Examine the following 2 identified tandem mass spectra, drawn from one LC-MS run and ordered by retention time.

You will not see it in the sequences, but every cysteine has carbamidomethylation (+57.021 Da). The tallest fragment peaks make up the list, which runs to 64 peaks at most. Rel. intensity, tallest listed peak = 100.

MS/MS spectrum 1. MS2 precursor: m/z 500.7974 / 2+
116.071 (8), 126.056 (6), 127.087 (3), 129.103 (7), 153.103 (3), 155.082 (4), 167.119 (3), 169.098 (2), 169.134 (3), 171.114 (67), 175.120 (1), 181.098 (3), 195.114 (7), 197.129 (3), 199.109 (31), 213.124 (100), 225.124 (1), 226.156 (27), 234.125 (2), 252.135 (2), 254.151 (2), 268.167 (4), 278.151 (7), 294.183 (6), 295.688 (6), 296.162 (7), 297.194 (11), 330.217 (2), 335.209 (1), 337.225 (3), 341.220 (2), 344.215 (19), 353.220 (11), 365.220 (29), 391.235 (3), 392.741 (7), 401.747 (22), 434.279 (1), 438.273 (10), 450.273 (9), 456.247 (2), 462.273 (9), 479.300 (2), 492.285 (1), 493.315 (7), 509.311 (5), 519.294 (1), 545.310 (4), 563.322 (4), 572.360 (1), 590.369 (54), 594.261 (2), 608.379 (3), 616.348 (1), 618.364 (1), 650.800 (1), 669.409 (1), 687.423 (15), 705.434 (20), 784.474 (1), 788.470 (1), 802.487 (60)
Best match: TPPPVAPKPP
Estimated probability: 0.99
PTMs: none
Formula: C48H77N11O12
Share of listed intensity explained: 84%
Peak identities: 116.07 = y1; 169.10 = internal AP; 169.13 = internal PV-CO; 171.11 = a2; 181.10 = b2-H2O; 195.11 = y2-H2O; 197.13 = internal PV; 199.11 = b2; 213.12 = y2; 226.16 = internal PK; 268.17 = a3; 278.15 = b3-H2O; 294.18 = internal PPV; 296.16 = b3; 297.19 = internal APK; 341.22 = y3; 353.22 = y7++; 365.22 = internal PPVA; 391.24 = internal PPPV; 401.75 = y8++; 438.27 = y4; 450.27 = y9++; 462.27 = internal PPPVA; 492.29 = b5; 493.32 = internal PVAPK; 509.31 = y5; 545.31 = b6-H2O; 563.32 = b6; 590.37 = internal PPVAPK; 608.38 = y6; 705.43 = y7; 788.47 = b8; 802.49 = y8

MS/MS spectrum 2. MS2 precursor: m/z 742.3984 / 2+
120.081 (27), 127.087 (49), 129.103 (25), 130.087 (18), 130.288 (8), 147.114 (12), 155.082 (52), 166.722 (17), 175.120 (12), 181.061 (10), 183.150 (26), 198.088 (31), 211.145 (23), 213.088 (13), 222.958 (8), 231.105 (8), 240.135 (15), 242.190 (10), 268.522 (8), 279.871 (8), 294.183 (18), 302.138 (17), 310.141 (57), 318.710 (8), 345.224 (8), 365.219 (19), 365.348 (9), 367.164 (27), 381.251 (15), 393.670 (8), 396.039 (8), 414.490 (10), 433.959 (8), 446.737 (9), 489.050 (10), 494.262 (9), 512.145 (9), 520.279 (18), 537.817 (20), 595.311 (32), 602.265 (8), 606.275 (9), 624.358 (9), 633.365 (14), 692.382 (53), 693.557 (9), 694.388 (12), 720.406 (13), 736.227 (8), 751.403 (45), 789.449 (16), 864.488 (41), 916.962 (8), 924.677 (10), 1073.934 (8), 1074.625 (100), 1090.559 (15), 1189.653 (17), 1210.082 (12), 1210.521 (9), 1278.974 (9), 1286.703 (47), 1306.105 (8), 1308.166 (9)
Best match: [Carbamyl]-GPPDPILGVTEAFK
Estimated probability: 0.99
PTMs: carbamylation on the N-terminus
Formula: C68H106N16O21
Share of listed intensity explained: 60%
Peak identities: 120.08 = imm(F); 129.10 = y1-H2O; 130.09 = y1-NH3; 147.11 = y1; 183.15 = internal PI-CO; 198.09 = b2; 211.15 = internal PI; 213.09 = internal PD; 294.18 = y2; 302.14 = internal TEA; 310.14 = internal PPD; 365.22 = y3; 381.25 = internal PILG; 494.26 = y4; 520.28 = internal PPDPI; 537.82 = y10++; 595.31 = y5; 633.37 = internal PPDPIL; 692.38 = y13++; 694.39 = y6; 751.40 = y7; 864.49 = y8; 1074.63 = y10; 1189.65 = y11; 1286.70 = y12

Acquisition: The sample derives from Homo sapiens. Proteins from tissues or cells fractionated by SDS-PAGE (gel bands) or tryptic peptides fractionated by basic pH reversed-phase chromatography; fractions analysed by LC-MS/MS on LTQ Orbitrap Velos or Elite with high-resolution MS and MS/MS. The sample: clinical group: histologically normal; time: adult; material: heart; extract: basic reversed-phase peptide fractionation; method: basic reversed-phase fractionation, LTQ Orbitrap Velos; fraction: 21. Precursor fragmentation: HCD.